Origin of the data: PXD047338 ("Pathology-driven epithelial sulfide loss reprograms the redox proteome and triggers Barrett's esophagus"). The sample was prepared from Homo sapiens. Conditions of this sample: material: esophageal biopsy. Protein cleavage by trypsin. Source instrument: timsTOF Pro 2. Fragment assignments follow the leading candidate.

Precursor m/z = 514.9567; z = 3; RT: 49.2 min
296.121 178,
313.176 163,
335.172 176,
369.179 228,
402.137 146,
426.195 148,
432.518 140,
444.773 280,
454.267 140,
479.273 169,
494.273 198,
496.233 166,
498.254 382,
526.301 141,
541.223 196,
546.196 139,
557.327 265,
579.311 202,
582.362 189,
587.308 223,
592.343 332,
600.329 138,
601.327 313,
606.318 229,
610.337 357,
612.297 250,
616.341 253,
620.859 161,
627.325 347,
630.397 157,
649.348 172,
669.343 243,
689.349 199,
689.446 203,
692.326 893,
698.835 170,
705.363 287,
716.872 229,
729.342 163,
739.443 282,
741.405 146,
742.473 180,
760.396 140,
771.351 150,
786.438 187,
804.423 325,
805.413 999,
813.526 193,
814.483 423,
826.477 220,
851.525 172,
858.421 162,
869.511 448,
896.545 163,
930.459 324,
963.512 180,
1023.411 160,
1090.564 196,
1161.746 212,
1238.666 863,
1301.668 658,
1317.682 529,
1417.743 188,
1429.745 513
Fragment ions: {"692.326": "y6", "805.413": "y7 +L", "1301.668": "y12", "1429.745": "y13 +K", "851.525": "b8", "649.348": "b12 2+", "741.405": "y7-CH4SO", "592.343": "b6-H2O", "454.267": "int(KLPD)"}
Matches:
1. LKGPDVKLPDM[Oxidation]SVK - highly likely, 90%
Monoisotopic mass: 1541.8487 Da | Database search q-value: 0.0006 | From protein: Neuroblast differentiation-associated protein AHNAK (AHNAK, Q09666) | Species: Homo sapiens | Neutral mass: 1541.848 Da | Order not shown by the fragments: G3-K7, P9-S12, V13-K14